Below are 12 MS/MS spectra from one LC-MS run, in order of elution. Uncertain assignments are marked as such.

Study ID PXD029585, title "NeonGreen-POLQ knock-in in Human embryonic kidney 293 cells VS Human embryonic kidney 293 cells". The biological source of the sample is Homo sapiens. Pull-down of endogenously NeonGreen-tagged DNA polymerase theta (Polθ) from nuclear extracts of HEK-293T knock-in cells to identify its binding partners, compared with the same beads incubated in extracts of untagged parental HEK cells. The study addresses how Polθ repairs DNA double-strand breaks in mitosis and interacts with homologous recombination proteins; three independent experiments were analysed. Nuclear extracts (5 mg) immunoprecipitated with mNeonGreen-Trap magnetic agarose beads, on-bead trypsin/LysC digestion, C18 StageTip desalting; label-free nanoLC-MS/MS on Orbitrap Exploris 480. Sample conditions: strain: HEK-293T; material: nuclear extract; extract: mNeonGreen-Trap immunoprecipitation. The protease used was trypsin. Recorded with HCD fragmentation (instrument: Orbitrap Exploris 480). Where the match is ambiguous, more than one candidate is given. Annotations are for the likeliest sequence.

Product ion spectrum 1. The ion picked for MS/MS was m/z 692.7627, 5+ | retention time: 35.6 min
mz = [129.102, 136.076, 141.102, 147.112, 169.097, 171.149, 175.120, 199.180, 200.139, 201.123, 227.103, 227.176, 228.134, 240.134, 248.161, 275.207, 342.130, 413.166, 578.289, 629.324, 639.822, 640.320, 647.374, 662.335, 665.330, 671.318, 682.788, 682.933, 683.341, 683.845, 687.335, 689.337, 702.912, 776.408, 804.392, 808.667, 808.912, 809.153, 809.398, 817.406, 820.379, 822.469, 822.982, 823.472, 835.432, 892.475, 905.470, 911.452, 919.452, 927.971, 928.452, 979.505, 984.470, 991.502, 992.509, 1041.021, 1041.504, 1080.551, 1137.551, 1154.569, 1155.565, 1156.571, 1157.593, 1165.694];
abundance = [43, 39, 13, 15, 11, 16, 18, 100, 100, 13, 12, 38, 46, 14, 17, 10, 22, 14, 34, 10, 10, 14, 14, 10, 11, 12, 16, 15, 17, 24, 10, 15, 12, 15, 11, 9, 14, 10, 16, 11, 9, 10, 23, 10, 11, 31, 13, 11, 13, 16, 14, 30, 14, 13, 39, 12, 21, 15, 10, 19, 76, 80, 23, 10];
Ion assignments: 147.112 -> y1 | 275.207 -> y2 | 647.374 -> y6 | 892.475 -> y9 | 979.505 -> y10 | 1080.551 -> y11 | 689.337 -> y14^2 | 227.176 -> b2 | 129.102 -> y1-H2O | 817.406 -> y17-NH3^2 | 199.180 -> a2
Possible sequences: {"LIISTPNQRNEKPTQSVSSPEATSGSTGSVEKK selected as M+2": "85%"}
Monoisotopic mass: 3456.7696 Da
Explained intensity: 23%
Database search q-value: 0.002
Neutral mass: 3458.777 Da (M+2 peak)
Residues whose order the peaks leave open: I3-S19, P20-A22, G25-T27, G28-E31

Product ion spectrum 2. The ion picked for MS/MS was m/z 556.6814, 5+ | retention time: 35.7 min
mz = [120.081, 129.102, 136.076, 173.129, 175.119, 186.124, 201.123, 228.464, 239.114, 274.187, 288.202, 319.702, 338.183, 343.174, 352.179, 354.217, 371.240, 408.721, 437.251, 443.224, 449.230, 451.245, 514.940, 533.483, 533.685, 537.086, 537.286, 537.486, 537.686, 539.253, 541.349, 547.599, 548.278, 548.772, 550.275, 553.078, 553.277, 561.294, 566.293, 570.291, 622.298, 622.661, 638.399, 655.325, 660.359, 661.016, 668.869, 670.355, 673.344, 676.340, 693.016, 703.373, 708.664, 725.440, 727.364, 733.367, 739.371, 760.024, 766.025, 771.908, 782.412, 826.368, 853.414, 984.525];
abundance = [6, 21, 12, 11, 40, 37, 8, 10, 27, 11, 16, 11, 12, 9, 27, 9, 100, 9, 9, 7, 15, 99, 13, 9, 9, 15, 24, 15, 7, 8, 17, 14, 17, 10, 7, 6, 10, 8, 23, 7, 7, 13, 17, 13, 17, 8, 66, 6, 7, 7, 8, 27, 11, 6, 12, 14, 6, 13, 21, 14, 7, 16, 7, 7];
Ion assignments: 175.119 -> y1 | 274.187 -> y2 | 371.240 -> y3 | 186.124 -> y3^2 | 541.349 -> y5 | 638.399 -> y6 | 319.702 -> y6^2 | 668.869 -> y12^2 | 547.599 -> y14^3 | 622.298 -> y16^3 | 655.325 -> y17^3 | 693.016 -> y18^3 | 239.114 -> b2 | 338.183 -> b3 | 437.251 -> b4 | 566.293 -> b5 | 352.179 -> b6^2 | 408.721 -> b7^2 | 766.025 -> b20^3 | 354.217 -> y3-NH3 | 660.359 -> y12-NH3^2 | 771.908 -> y14-H3PO4^2 | 548.278 -> b5-H2O | 343.174 -> b6-H2O^2 | 984.525 -> b9-H2O | 561.294 -> b10-H2O^2 | 673.344 -> b12-H3PO4^2 | 826.368 -> b14-NH3^2 | 537.086 -> parent-H3PO4^5 | 553.078 -> parent-H2O^5 | 553.277 -> parent-NH3^5 | 173.129 -> int. TV-CO | 201.123 -> int. TV | 537.286 -> parent-H3PO4^5+i | 537.486 -> parent-H3PO4^5+2i | 537.686 -> parent-H3PO4^5+3i
Possible sequences: {"HTVVEHLVSHHS[Phospho]PQRTESPGIPVR": "90%", "HTVVEHLVS[Phospho]HHSPQRTESPGIPVR": "5%"}
Too few site-determining ions to place the modification firmly.
Monoisotopic mass: 2778.3715 Da
Explained intensity: 63%
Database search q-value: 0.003
Neutral mass: 2778.371 Da
Residues whose order the peaks leave open: H1-T2, S9-H10, H11-S12, P13-S18

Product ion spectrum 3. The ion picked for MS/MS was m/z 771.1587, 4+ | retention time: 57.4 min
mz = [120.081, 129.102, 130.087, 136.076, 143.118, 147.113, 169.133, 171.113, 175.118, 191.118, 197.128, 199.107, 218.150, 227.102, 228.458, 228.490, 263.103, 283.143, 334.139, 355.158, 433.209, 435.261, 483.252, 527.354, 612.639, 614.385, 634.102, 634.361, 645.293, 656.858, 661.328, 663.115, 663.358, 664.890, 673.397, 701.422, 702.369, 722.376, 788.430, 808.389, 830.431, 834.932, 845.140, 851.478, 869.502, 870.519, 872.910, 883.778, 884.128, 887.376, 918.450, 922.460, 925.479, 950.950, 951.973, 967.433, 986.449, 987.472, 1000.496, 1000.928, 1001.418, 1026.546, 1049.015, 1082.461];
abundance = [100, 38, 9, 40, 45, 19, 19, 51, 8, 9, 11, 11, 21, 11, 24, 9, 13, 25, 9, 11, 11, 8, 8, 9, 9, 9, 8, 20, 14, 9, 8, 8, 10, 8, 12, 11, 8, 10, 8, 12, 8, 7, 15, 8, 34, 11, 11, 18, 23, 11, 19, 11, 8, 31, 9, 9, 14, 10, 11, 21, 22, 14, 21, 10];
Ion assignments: 147.113 -> y1 | 218.150 -> y2 | 527.354 -> y5 | 614.385 -> y6 | 701.422 -> y7 | 869.502 -> y9 | 435.261 -> y9^2 | 661.328 -> y13^2 | 171.113 -> b2 | 433.209 -> b4 | 922.460 -> b26^3 | 129.102 -> y1-H2O | 130.087 -> y1-NH3 | 1026.546 -> y20-H2O^2 | 143.118 -> a2 | 334.139 -> int. AFD | 355.158 -> int. PEQ | 483.252 -> int. PEQK | 120.081 -> imm(F)
Possible sequences: {"VAFDPEQKPLHGVLKTPTSS[Phospho]PASSPLVAK": "55%", "VAFDPEQKPLHGVLKTPTS[Phospho]SPASSPLVAK": "15%", "VAFDPEQKPLHGVLKT[Phospho]PTSSPASSPLVAK": "10%", "VAFDPEQKPLHGVLKTPT[Phospho]SSPASSPLVAK": "5%"}
Too few site-determining ions to place the modification firmly.
Neutral mass: 3080.606 Da

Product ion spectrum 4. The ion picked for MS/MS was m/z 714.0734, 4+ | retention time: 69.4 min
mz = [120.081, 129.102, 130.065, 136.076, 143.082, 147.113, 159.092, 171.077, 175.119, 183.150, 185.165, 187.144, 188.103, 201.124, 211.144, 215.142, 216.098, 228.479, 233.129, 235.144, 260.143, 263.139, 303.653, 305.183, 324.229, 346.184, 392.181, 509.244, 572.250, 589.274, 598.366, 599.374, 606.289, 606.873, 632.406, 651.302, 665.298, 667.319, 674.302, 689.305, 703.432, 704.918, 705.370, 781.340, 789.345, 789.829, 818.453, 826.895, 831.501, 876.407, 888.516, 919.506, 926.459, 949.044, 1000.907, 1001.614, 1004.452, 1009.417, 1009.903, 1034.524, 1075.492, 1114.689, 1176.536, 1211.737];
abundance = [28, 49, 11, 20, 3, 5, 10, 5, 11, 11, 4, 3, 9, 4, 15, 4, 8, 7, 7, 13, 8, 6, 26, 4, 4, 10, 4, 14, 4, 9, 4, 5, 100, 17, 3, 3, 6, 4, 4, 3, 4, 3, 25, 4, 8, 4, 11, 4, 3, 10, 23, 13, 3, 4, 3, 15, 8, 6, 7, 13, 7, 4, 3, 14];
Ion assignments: 175.119 -> y1 | 346.184 -> y3 | 509.244 -> y4 | 606.289 -> y5 | 303.653 -> y5^2 | 705.370 -> y6 | 818.453 -> y7 | 919.506 -> y8 | 1034.524 -> y9 | 260.143 -> b2 | 589.274 -> y5-NH3 | 1009.417 -> b17-H2O^2 | 1009.903 -> b17-NH3^2 | 120.081 -> imm(F) | 136.076 -> imm(Y) | 159.092 -> imm(W)
Possible sequences: {"MKPTHT[Dehydrated]M[Oxidation]VNCWFCNQDTLVPYGNR": "15%", "MKPT[Dehydrated]HTM[Oxidation]VNCWFCNQDTLVPYGNR": "15%"}
Too few site-determining ions to place the modification firmly.
Neutral mass: 2852.264 Da

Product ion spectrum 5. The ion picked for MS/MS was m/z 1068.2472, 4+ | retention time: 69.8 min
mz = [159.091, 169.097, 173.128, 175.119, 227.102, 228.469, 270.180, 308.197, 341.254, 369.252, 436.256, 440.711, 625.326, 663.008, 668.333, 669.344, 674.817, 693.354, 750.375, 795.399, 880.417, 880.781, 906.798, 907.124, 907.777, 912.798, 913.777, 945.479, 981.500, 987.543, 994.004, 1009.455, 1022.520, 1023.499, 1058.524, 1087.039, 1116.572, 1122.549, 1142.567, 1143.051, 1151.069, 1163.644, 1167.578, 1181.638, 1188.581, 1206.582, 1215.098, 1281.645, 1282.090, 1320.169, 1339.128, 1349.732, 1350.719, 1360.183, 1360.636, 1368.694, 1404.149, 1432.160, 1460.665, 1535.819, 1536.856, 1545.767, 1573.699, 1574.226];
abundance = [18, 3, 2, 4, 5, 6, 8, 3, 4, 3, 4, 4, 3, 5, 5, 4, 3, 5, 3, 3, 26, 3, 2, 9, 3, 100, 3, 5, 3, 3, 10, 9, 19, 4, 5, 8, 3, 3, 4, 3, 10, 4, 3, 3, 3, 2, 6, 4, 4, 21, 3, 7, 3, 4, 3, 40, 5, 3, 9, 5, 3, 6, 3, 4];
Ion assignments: 175.119 -> y1 | 668.333 -> y6 | 880.417 -> y8 | 440.711 -> y8^2 | 1009.455 -> y9 | 1122.549 -> y10 | 674.817 -> y12^2 | 1058.524 -> b9 | 1188.581 -> b21^2 | 1339.128 -> b24^2 | 1432.160 -> b26^2 | 1460.665 -> b27^2 | 1573.699 -> b29^2 | 1215.098 -> b22-H2O^2 | 173.128 -> a2 | 270.180 -> a3
Possible sequences: {"SLPERFQAEPYGLEDDTRSLAADDEGGPELEPDYGTATR selected as M+2": "90%"}
Monoisotopic mass: 4266.9465 Da
Explained intensity: 20%
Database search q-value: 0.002
Neutral mass: 4268.960 Da (M+2 peak)
Residues whose order the peaks leave open: S1-E9, P10-A21, A22-D24, E25-G26, P28-E29, P32-D33, Y34-T38

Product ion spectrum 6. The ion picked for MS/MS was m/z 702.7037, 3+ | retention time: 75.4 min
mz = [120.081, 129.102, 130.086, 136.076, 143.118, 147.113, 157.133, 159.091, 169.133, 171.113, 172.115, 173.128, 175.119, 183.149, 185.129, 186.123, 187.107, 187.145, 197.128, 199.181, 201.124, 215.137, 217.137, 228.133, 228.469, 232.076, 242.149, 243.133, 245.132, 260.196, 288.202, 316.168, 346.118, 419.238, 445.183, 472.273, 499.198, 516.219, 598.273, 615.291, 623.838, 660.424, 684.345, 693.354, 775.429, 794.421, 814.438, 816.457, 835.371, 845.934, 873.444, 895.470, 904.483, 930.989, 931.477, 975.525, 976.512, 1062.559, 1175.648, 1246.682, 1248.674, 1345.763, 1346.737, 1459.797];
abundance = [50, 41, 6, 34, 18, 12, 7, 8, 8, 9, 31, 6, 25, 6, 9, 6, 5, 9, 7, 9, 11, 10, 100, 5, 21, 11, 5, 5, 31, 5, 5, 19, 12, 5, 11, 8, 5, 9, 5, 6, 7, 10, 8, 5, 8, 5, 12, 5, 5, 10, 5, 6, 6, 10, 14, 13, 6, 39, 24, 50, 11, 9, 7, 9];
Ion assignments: 175.119 -> y1 | 419.238 -> y3 | 660.424 -> y5 | 904.483 -> y7 | 975.525 -> y8 | 1062.559 -> y9 | 1175.648 -> y10 | 1246.682 -> y11 | 623.838 -> y11^2 | 1345.763 -> y12 | 1459.797 -> y13 | 794.421 -> y14^2 | 845.934 -> y15^2 | 895.470 -> y16^2 | 930.989 -> y17^2 | 245.132 -> b2 | 316.168 -> b3 | 217.137 -> a2 | 143.118 -> int. AV-CO | 157.133 -> int. IA-CO | 171.113 -> int. AV | 173.128 -> int. LS-CO | 185.129 -> int. IA | 201.124 -> int. LS | 232.076 -> int. CQ | 346.118 -> int. CQN | 445.183 -> int. VCQN
Possible sequences: {"MIAVCQNVALSAEDKLLMR selected as M+1": "99%"}
Monoisotopic mass: 2104.0843 Da
Explained intensity: 54%
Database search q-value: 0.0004
Neutral mass: 2105.089 Da (M+1 peak)
Residues whose order the peaks leave open: M1-I2, E13-D14, K15-L16, L17-M18

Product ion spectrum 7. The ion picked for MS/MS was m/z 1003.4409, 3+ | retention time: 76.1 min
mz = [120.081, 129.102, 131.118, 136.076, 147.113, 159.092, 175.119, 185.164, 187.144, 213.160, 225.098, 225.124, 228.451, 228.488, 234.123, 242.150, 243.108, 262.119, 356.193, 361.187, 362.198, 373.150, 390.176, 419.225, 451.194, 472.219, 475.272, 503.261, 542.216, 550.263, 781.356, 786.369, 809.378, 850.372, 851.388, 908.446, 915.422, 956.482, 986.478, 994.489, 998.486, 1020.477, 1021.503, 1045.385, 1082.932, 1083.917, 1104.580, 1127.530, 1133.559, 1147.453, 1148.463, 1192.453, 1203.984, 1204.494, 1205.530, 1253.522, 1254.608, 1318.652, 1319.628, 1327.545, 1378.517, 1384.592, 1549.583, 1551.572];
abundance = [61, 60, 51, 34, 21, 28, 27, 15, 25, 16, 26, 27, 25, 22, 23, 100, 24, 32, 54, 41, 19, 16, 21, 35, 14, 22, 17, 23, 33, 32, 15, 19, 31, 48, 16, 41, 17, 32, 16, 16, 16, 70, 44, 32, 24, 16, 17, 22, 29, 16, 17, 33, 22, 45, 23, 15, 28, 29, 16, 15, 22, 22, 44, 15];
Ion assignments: nothing assigned
Possible sequences: none found
Neutral mass: 3007.301 Da

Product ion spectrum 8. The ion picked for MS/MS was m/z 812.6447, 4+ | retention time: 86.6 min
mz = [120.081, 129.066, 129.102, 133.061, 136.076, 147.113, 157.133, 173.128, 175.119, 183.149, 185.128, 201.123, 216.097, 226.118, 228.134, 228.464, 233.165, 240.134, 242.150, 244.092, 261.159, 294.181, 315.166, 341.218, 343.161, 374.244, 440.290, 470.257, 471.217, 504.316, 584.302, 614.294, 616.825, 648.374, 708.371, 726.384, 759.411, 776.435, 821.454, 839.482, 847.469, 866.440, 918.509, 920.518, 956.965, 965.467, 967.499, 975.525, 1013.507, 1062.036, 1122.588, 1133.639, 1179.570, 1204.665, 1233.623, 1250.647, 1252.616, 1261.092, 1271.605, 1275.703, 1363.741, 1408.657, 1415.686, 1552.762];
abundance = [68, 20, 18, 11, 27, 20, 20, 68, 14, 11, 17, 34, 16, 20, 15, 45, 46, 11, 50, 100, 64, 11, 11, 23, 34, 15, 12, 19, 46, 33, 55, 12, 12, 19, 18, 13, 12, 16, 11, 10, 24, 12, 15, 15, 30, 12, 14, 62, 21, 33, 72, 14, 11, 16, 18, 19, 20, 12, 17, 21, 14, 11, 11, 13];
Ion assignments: 175.119 -> y1 | 226.118 -> y3^2 | 614.294 -> y4 | 1271.605 -> y11 | 1408.657 -> y12 | 965.467 -> y17^2 | 1179.570 -> y21^2 | 1261.092 -> y22^2 | 185.128 -> b2 | 242.150 -> b3 | 584.302 -> b7 | 726.384 -> b9 | 708.371 -> b9-H2O | 157.133 -> a2 | 216.097 -> int. GAS | 240.134 -> int. PAA | 343.161 -> int. ASSP | 120.081 -> imm(F) | 136.076 -> imm(Y)
Possible sequences: {"LAGASSPAAYDEALAELHAHGPAAFVDYFER selected as M+1": "90%"}
Monoisotopic mass: 3245.5418 Da
Explained intensity: 28%
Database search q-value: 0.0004
Neutral mass: 3246.550 Da (M+1 peak)
Residues whose order the peaks leave open: L1-A2, A4-P7, D11-L14, A15-A19, G21-D27, F29-E30

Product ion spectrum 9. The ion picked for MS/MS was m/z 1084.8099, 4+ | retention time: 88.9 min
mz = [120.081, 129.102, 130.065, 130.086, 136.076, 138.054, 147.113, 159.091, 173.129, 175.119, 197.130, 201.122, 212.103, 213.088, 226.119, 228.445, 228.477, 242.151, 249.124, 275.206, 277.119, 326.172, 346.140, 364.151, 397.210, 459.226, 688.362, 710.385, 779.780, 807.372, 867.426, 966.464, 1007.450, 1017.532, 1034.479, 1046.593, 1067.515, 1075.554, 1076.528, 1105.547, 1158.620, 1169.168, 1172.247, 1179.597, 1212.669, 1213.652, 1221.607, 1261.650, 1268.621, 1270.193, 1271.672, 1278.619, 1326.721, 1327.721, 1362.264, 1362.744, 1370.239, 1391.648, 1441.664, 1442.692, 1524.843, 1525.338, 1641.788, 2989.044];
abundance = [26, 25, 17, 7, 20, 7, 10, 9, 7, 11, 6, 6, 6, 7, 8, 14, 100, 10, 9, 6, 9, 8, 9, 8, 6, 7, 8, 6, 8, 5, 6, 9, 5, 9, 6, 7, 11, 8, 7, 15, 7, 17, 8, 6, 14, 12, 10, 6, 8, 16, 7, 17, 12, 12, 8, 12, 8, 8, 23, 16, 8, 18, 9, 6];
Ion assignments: 147.113 -> y1 | 275.206 -> y2 | 1169.168 -> y21^2 | 779.780 -> y21^3 | 1212.669 -> y22^2 | 1270.193 -> y23^2 | 1326.721 -> y24^2 | 1362.264 -> y25^2 | 1524.843 -> y28^2 | 277.119 -> b2 | 364.151 -> b3 | 129.102 -> y1-H2O | 130.086 -> y1-NH3 | 346.140 -> b3-H2O | 459.226 -> b4-H2O | 249.124 -> a2 | 326.172 -> int. PDL | 397.210 -> int. PDLA | 120.081 -> imm(F) | 1525.338 -> y28^2+i
Possible sequences: {"FESITTNGDSFSPDLALDSPGTDHFVIIAQLKEEVATLKK selected as M+2": "80%", "FESITTN[Deamidated]GDSFSPDLALDSPGTDHFVIIAQLKEEVATLKK selected as M+1": "5%"}
The 1 Da shift has two readings: isotope or deamidation.
Neutral mass: 4335.210 Da (M+2 peak)

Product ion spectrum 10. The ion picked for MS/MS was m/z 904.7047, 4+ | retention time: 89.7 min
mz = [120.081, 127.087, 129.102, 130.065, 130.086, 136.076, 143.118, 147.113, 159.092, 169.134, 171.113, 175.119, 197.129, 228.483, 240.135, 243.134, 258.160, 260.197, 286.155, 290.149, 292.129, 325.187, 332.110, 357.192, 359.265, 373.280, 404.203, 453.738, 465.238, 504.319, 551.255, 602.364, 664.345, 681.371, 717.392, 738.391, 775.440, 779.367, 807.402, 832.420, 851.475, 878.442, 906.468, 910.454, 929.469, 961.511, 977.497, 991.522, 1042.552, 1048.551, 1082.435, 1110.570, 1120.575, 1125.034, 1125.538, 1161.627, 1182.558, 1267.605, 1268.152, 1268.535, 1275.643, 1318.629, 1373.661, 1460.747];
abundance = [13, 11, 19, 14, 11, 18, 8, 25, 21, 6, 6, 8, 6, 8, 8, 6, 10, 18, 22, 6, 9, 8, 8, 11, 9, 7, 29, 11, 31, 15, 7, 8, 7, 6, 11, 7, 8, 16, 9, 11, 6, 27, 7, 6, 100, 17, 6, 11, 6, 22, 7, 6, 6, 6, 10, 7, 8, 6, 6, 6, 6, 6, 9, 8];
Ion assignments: 147.113 -> y1 | 260.197 -> y2 | 359.265 -> y3 | 775.440 -> y7 | 961.511 -> y8 | 1048.551 -> y9 | 1161.627 -> y10 | 1460.747 -> y13 | 1125.034 -> y20^2 | 1182.558 -> y21^2 | 1267.605 -> y23^2 | 286.155 -> b2 | 357.192 -> b3 | 681.371 -> b6 | 738.391 -> b7 | 851.475 -> b8 | 129.102 -> y1-H2O | 130.086 -> y1-NH3 | 1373.661 -> y25-NH3^2 | 664.345 -> b6-NH3 | 1120.575 -> b11-NH3 | 1318.629 -> b25-NH3^2 | 258.160 -> a2 | 325.187 -> int. PVQ | 159.092 -> imm(W) | 1125.538 -> y20^2+i
Possible sequences: {"VWAPVQGLQTGLDGSEEEEKGQNISWDMAVVLK selected as M+2": "98%"}
Monoisotopic mass: 3612.7770 Da
Explained intensity: 38%
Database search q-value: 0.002
Neutral mass: 3614.790 Da (M+2 peak)
Residues whose order the peaks leave open: V1-W2, P4-Q6, Q9-T10, G11-L12, G14-K20, G21-N23, D27-V30

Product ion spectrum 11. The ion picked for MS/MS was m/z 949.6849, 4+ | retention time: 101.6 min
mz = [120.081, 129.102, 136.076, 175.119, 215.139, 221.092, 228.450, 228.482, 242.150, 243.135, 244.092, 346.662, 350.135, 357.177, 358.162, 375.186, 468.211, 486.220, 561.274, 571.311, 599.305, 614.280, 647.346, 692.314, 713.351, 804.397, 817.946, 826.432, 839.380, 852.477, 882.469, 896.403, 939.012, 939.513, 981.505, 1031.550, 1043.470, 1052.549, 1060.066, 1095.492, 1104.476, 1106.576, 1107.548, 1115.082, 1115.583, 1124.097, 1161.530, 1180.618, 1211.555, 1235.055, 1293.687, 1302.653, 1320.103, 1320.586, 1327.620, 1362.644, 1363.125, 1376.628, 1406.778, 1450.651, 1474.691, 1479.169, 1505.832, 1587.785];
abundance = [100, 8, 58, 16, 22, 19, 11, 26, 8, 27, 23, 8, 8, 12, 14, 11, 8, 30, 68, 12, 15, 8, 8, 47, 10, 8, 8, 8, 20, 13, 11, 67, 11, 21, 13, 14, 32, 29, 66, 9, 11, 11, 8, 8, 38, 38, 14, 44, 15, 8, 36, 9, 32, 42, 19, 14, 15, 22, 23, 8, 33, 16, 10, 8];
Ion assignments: 175.119 -> y1 | 561.274 -> y5 | 692.314 -> y6 | 346.662 -> y6^2 | 839.380 -> y7 | 896.403 -> y8 | 1043.470 -> y9 | 1327.620 -> y13 | 1474.691 -> y14 | 1587.785 -> y15 | 221.092 -> b2 | 350.135 -> b3 | 804.397 -> b7 | 1104.476 -> b22^2 | 1376.628 -> b28^2 | 120.081 -> imm(F) | 136.076 -> imm(Y)
Possible sequences: {"YGEQGLREGSGGGGGMDDIFSHIFGGGLFGFMGNQSR selected as M+1": "90%"}
Monoisotopic mass: 3793.7002 Da
Explained intensity: 39%
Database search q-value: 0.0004
Neutral mass: 3794.710 Da (M+1 peak)
Residues whose order the peaks leave open: Y1-G2, Q4-R7, E8-H22, G25-L28, G33-S36

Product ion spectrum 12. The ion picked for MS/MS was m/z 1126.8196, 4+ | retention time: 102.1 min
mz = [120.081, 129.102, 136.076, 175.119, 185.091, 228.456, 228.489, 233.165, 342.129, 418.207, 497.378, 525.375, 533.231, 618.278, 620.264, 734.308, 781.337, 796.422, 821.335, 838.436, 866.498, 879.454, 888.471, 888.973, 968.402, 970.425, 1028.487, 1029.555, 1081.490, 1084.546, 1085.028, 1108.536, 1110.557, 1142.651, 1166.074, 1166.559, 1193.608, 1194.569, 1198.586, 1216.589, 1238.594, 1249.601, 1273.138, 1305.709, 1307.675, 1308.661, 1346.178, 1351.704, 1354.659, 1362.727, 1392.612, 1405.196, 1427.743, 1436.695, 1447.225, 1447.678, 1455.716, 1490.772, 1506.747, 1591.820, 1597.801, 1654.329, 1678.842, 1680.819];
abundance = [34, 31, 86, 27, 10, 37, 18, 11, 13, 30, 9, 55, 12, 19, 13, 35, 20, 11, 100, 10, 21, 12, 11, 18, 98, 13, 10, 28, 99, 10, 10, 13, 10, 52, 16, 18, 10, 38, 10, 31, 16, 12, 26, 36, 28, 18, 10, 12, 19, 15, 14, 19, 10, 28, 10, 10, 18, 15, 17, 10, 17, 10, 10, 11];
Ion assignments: 175.119 -> y1 | 418.207 -> y3 | 533.231 -> y4 | 620.264 -> y5 | 734.308 -> y6 | 821.335 -> y7 | 968.402 -> y8 | 1081.490 -> y9 | 1194.569 -> y10 | 1307.675 -> y11 | 1436.695 -> y12 | 1678.842 -> y14 | 1084.546 -> y18^2 | 1166.074 -> y19^2 | 1216.589 -> y20^2 | 1273.138 -> y21^2 | 1354.659 -> y22^2 | 1405.196 -> y23^2 | 1455.716 -> y24^2 | 525.375 -> b5 | 866.498 -> b8 | 1029.555 -> b9 | 1142.651 -> b10 | 1305.709 -> b11 | 1362.727 -> b12 | 1490.772 -> b13 | 1591.820 -> b14 | 796.422 -> b14^2 | 1597.801 -> b27^2 | 1654.329 -> b28^2 | 1447.225 -> y24-NH3^2 | 838.436 -> b15-NH3^2 | 888.471 -> b16-H2O^2 | 888.973 -> b16-NH3^2 | 497.378 -> a5 | 342.129 -> int. PED | 618.278 -> int. PEDYL | 781.337 -> int. PEDYLY | 120.081 -> imm(F) | 136.076 -> imm(Y)
Possible sequences: {"KLLGLPEDYLYGQTTTYLTYNDFINKELILFSNSDNER selected as M+3": "99%"}
Monoisotopic mass: 4500.2377 Da
Explained intensity: 77%
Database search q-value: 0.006
Neutral mass: 4503.249 Da (M+3 peak)
Residues whose order the peaks leave open: K1-L5, P6-D8, N21-I24, N25-K26, N36-E37